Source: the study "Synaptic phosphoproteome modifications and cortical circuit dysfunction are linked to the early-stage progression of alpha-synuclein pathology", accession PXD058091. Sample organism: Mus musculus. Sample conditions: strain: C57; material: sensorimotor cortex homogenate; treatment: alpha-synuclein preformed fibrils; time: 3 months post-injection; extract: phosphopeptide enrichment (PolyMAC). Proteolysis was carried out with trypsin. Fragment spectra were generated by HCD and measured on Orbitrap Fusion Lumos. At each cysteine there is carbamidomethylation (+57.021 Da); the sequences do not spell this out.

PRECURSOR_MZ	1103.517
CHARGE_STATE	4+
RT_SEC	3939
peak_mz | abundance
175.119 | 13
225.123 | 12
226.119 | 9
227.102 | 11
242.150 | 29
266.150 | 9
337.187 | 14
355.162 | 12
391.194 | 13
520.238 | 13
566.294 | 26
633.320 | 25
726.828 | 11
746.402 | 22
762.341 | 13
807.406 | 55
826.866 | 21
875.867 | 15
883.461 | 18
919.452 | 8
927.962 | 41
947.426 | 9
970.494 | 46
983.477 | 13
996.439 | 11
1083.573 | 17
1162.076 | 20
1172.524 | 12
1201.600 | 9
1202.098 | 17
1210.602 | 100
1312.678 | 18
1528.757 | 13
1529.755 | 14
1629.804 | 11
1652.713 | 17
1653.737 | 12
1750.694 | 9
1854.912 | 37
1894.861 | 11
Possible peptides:
  LQPEQGS(+79.97)PKKCEAEEAEPPAATQPQTSETQISHLLESER (90%)
Modified residues: phosphorylation on S7; Chemical formula: C181H293N52O72PS; Monoisotopic mass: 4410.0323 Da; Protein's organism: Mus musculus; Observed mass: 4410.039 Da
Assigned peaks: y1 = 175.119 | y3 = 391.194 | y4 = 520.238 | y5 = 633.320 | y6 = 746.402 | y7 = 883.461 | y8 = 970.494 | y9 = 1083.573 | y11 = 1312.678 | y13 = 1528.757 | y14 = 1629.804 | y16 = 1854.912 | y16++ = 927.962 | y21++ = 1162.076 | y22++ = 1210.602 | y22+++ = 807.406 | b2 = 242.150 | y16-NH3++ = 919.452 | y17-NH3++ = 983.477 | y22-H2O++ = 1201.600 | y22-NH3++ = 1202.098 | b2-NH3 = 225.123 | b17-H3PO4++ = 947.426 | QP internal = 226.119 | PE internal = 227.102 | PPA internal = 266.150 | PPAA internal = 337.187 | QPE internal = 355.162 | PPAATQ internal = 566.294 | y13 iso1 = 1529.755